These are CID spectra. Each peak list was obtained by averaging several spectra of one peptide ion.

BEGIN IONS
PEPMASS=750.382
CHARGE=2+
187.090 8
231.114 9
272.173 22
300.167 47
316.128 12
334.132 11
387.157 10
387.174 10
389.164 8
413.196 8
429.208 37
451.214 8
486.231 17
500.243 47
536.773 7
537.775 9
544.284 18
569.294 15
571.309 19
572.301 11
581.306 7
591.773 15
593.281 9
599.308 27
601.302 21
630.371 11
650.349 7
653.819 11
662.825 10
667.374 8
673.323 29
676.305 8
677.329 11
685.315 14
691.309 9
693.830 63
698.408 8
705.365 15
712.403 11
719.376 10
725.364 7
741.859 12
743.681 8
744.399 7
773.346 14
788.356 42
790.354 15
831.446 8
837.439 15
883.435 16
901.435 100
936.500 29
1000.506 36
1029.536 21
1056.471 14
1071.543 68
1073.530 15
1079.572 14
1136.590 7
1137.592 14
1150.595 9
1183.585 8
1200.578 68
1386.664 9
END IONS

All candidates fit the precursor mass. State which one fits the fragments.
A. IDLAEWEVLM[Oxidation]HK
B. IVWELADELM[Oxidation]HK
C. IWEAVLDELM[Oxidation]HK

IWEAVLDELM[Oxidation]HK, candidate C. How many b and y ions does each candidate match? 4 for A, 7 for B and 16 for C.

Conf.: 0.99
Fragment ions:
y4	544.284
y5	673.323
y6	788.356
y7	901.435
y7++	451.214
y8	1000.506
y9	1071.543
y10	1200.578
y11	1386.664
y11++	693.830
b2	300.167
b3	429.208
b4	500.243
b5	599.308
b6	712.403
b11++	677.329
y3-H2O	413.196
y7-CH4SO	837.439
y7-H2O	883.435
y8-CH4SO	936.500
y10-CH4SO	1136.590
y10-H2O++	591.773
y11-NH3++	685.315
b5-H2O	581.306
a2	272.173
a5	571.309
parent-NH3++	741.859
internal WE	316.128
internal WEA	387.157
internal WEAV	486.231